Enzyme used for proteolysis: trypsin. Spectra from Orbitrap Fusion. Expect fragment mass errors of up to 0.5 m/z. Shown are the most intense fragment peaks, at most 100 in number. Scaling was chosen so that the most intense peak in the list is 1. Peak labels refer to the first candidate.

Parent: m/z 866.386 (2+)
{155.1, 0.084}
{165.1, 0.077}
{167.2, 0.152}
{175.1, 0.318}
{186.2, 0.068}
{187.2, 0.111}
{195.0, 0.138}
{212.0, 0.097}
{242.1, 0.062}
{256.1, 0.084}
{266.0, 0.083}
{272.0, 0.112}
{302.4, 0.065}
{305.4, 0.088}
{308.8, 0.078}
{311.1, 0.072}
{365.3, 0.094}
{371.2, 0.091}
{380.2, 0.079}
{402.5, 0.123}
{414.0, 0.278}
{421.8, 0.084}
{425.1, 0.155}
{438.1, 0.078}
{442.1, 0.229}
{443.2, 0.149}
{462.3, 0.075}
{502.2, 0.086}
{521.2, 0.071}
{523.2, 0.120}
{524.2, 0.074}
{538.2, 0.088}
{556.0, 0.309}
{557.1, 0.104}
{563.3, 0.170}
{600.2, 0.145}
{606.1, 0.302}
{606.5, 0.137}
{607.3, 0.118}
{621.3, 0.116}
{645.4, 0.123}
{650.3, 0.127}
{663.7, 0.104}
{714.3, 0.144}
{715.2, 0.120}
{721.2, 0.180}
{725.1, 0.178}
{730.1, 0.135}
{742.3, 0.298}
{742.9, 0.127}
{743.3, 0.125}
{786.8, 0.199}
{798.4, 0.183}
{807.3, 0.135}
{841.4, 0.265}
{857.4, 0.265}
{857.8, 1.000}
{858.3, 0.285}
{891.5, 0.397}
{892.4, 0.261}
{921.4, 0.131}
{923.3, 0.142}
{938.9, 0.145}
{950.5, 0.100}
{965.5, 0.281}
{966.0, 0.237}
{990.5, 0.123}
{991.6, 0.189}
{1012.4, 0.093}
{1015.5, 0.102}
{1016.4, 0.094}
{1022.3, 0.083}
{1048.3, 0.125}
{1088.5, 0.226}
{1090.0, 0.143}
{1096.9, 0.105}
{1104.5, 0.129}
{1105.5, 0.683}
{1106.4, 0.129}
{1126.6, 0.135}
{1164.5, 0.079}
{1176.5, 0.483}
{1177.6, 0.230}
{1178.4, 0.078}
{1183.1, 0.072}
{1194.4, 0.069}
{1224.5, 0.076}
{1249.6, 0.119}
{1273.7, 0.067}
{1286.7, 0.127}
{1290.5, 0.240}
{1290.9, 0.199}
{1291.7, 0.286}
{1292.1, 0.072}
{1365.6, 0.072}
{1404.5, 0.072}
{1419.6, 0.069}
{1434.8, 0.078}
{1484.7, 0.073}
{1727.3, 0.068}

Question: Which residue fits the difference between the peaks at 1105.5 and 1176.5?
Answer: A difference of 71.0 is observed; it matches alanine (A), residue mass 71.0.

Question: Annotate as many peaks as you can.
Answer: y1 at 175.1; a4 at 414.0; b4 at 442.1; b5-H2O at 538.2; b5 at 556.0; b5 isotope at 557.1; y4 at 606.1; y12++ or a7 at 714.3; y5 at 721.2; b7 at 742.3; y13++ at 742.9; b8 at 841.4; prec-H2O++ at 857.8; y7 at 891.5; y7 isotope at 892.4; y8 at 990.5; y9-NH3 at 1088.5; y9 at 1105.5; y9 isotope at 1106.4; b11 at 1126.6; y10 at 1176.5; y10 isotope at 1177.6; y11 at 1290.5; y13 at 1484.7

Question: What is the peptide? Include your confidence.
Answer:
1) C(cam)SGHNADVAVDFFHR	99%

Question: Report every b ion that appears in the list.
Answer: b4, b5, b7, b8 and b11.

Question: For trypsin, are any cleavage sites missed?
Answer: Missed cleavages: none.